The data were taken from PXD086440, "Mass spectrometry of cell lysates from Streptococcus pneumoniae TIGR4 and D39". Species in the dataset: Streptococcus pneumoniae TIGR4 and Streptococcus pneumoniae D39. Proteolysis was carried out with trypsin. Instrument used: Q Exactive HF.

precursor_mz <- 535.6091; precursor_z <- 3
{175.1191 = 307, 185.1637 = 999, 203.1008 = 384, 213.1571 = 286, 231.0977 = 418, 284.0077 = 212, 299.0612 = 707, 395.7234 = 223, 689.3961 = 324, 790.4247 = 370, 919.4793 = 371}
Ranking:
1. LVTEAGDETTDVAKR (confidence 0.90)
Modifications: none; Calculated mass: 1603.8053 Da; Intensity explained: 72%; Cleavages seen: 5 of 14; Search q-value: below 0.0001; Stretches of unproven order: L1-V2, T3-D7, T10-K14
Interpreted peaks: 175.1191 -> y1, 185.1637 -> a2, 203.1008 -> internal TT, 213.1571 -> b2, 231.0977 -> internal TE, 395.7234 -> y7^2, 689.3961 -> y6, 919.4793 -> y8